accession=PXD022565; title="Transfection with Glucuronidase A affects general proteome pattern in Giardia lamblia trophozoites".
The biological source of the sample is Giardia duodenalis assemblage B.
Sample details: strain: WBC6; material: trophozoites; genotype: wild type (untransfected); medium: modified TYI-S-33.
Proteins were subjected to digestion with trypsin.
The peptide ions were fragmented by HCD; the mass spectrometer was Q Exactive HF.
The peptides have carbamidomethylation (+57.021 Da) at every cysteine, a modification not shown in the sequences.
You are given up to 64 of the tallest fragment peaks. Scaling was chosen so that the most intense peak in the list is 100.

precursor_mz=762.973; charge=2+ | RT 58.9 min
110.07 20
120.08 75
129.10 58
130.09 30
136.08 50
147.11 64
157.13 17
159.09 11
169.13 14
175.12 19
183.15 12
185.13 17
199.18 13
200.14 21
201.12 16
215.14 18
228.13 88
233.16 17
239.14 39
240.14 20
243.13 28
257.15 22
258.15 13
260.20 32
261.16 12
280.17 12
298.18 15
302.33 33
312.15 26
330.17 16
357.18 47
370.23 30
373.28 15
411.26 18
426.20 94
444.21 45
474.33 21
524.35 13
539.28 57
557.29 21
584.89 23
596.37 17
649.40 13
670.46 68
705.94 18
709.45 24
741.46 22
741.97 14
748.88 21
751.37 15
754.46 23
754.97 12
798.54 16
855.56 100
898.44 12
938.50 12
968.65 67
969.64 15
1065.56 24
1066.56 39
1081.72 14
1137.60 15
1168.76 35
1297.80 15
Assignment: [+43.0058]-ALESLLGKPVTLLK - very likely
Mods: carbamylation on the N-terminus
Elemental formula: C70H125N17O20
Monoisotopic mass: 1523.9287 Da
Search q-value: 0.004
Measured neutral mass: 1523.931 Da
Stretches of unproven order: P9-V10
Ion assignments:
110.07 20 unknown
120.08 75 unknown
129.10 58 y1-H2O
130.09 30 y1-NH3
136.08 50 unknown
147.11 64 y1
157.13 17 unknown
159.09 11 unknown
169.13 14 unknown
175.12 19 unknown
183.15 12 unknown
185.13 17 unknown
199.18 13 unknown
200.14 21 a2
201.12 16 internal-SL
215.14 18 internal-TL
228.13 88 b2
233.16 17 unknown
239.14 39 unknown
240.14 20 unknown
243.13 28 internal-LE
257.15 22 unknown
258.15 13 unknown
260.20 32 y2
261.16 12 unknown
280.17 12 internal-PVT-H2O
298.18 15 internal-PVT
302.33 33 unknown
312.15 26 internal-LES-H2O
330.17 16 internal-LES
357.18 47 b3
370.23 30 unknown
373.28 15 y3
411.26 18 internal-PVTL
426.20 94 b4-H2O
444.21 45 b4
474.33 21 y4
524.35 13 internal-PVTLL
539.28 57 b5-H2O
557.29 21 b5
584.89 23 y11²⁺
596.37 17 unknown
649.40 13 y12²⁺
670.46 68 y6
705.94 18 y13²⁺
709.45 24 unknown
741.46 22 unknown
741.97 14 unknown
748.88 21 unknown
751.37 15 unknown
754.46 23 precursor-NH3²⁺
754.97 12 unknown
798.54 16 y7
855.56 100 y8
898.44 12 unknown
938.50 12 unknown
968.65 67 y9
969.64 15 unknown
1065.56 24 unknown
1066.56 39 unknown
1081.72 14 y10
1137.60 15 unknown
1168.76 35 y11
1297.80 15 y12